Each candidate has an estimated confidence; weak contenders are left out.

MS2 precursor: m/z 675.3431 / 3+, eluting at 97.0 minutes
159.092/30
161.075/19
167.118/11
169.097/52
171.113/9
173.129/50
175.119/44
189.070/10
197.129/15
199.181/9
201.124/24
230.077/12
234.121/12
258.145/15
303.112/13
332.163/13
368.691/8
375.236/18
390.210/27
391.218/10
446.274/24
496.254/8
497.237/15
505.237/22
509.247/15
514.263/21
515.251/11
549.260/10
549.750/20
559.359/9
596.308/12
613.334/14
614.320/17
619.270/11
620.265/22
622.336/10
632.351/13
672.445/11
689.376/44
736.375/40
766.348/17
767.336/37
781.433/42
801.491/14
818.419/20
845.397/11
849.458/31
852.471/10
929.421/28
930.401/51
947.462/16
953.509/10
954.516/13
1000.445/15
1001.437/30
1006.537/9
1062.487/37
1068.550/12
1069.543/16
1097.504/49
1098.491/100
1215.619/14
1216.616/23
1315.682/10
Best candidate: SGVHQINILDEEGWASLR [0.99]
PTMs: none; Calculated mass: 2023.0123 Da; Bonds covered: 12 of 17; Protein's organism: Bombyx mori; Measured neutral mass: 2023.007 Da
Fragment matches: y1 175.12, y6 689.38, b7 736.38, y9 1062.49, b8 849.46, imm(W) 159.09, y4 446.27, y7 818.42, y3 375.24, y8 947.46, b5 509.25, y5 632.35, b6 622.34, b7^2+ 368.69
Further peaks fit a co-eluting peptide: GMNFSAVVFDTAPTGHTLR [z=3] - b2 189.07, b3 303.11, y7 781.43, y8 852.47, y10 1068.55, y11 1215.62

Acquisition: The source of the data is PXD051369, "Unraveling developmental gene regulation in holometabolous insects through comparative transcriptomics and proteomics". organism=Bombyx mori. Sample details: material: whole animal; time: egg, freshly laid (white); stage: egg. Protease for the digest: trypsin. Instrument = Orbitrap Exploris 480; fragmentation = HCD.